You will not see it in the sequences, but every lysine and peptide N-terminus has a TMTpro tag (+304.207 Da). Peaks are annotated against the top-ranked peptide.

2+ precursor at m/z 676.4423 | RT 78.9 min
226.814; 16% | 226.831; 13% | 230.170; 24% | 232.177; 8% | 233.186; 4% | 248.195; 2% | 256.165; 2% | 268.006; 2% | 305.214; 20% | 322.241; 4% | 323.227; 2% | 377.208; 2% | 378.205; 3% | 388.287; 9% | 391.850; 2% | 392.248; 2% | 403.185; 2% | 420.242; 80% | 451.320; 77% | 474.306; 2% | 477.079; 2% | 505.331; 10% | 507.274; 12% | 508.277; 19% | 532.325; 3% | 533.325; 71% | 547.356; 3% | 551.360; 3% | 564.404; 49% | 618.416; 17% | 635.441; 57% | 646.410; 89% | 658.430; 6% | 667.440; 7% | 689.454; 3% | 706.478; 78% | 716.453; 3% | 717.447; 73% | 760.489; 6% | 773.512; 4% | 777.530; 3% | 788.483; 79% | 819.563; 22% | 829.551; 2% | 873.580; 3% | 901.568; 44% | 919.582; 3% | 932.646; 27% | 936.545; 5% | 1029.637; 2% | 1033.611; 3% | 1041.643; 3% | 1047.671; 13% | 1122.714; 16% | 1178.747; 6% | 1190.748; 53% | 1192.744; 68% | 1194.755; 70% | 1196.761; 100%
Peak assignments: 451.320 [y1]; 564.404 [y2]; 635.441 [y3]; 706.478 [y4]; 819.563 [y5]; 932.646 [y6]; 420.242 [b1]; 533.325 [b2]; 646.410 [b3]; 717.447 [b4]; 788.483 [b5]; 901.568 [b6]; 689.454 [y4-NH3]; 392.248 [a1]; 505.331 [a2]; 618.416 [a3]; 760.489 [a5]; 667.440 [p-H2O²⁺]; 256.165 [int(IAA)]; 305.214 [cleaved tag]
Proposed peptide: DLIAALK
Probability correct: 99%
Competing matches: none
Modified residues: only the fixed ones
Molecular formula: C50[13C]14H112N10[15N]4O16
Theoretical neutral mass: 1350.8732 Da
Bonds covered: 6 of 6
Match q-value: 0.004
Measured neutral mass: 1350.870 Da

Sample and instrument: Protease: trypsin. Spectra were acquired on Orbitrap Fusion Lumos.